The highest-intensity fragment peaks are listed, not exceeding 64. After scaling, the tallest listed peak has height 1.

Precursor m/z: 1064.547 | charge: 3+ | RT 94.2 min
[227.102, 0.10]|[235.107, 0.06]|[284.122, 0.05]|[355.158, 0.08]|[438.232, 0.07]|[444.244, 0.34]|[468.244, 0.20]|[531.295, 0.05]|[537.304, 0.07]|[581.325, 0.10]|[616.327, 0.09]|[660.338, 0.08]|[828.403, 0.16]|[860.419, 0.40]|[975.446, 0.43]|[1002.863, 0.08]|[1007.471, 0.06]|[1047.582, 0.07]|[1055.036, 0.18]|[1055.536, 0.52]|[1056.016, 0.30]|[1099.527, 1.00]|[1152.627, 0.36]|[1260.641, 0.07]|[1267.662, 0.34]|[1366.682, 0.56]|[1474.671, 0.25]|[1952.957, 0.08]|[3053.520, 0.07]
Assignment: ADPALLNNHSNLKPAPTAPAVPSSPDATPEAK (very likely)
Modifications: none
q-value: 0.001
Source protein: BM88 antigen (EGK_05829, A0A8J8Y4J7)
Taxon: Macaca mulatta
Fragment ions: 227.10 [int(PE)]; 284.12 [b3]; 355.16 [b4]; 438.23 [int(PAPTA)]; 444.24 [y4]; 468.24 [b5]; 537.30 [int(PTAPAV)]; 581.33 [b6]; 616.33 [y6]; 828.40 [y8]; 1099.53 [y11]; 1260.64 [b12]; 1366.68 [y14]

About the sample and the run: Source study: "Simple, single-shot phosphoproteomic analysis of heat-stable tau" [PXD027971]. Organisms in this study: Macaca mulatta and Rattus norvegicus. Recorded for this sample: material: dorsolateral prefrontal cortex; time: 19.5 years of age; age group: aged, low tau phosphorylation; extract: heat-stable fraction, total lysate (unenriched). Proteins were cut into peptides with trypsin. Instrument of acquisition: Q Exactive.